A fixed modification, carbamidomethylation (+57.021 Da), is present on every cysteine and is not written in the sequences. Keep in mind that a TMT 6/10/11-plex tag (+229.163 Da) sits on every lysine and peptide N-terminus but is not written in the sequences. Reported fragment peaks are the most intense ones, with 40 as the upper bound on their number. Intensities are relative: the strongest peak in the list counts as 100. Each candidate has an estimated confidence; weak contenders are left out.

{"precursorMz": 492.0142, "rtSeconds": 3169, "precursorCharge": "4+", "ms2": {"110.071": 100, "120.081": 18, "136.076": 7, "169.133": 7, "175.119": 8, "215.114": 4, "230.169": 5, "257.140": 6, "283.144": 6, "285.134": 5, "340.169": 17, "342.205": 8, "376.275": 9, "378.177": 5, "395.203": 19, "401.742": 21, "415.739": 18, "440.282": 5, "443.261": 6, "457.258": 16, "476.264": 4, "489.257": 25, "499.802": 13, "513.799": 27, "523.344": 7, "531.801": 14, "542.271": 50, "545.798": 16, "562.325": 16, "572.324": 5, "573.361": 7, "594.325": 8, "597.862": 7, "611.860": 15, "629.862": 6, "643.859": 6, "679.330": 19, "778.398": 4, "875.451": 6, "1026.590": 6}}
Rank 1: ARPEFM[Oxidation]LPVHFYGR (prob. 90%)
Modifications: oxidation on M6; Elemental formula: C89[13C]4H138N23[15N]O21S; Calculated mass: 1964.0294 Da; Source protein: Glycogen phosphorylase, liver form (Pygl, Q9ET01)
Interpreted peaks: y1 +R (175.119), y3 +YG (395.203), y4 +F (542.271), y5 +H (679.330), y5++ (340.169), y6 +V (778.398), y7 +P (875.451), b4++ (342.205), b5++ +F (415.739), b6++ +M[Oxidation] (489.257), b7++ +L (545.798), b8++ +P (594.325), b9++ +V (643.859), y2-NH3 (215.114), y3-NH3 (378.177), b2-NH3 (440.282), b7-CH4SO (1026.590), HF-CO internal (257.140), HF internal (285.134), H immonium (110.071), F immonium (120.081), Y immonium (136.076), intact tag (230.169)

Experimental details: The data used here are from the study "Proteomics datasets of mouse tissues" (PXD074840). Sample origin: Mus musculus. Experimental condition: strain: C57BL/6N; sex: male and female mixed in TMT set. The enzyme used for digestion was trypsin. These are HCD spectra acquired on Orbitrap Exploris 240.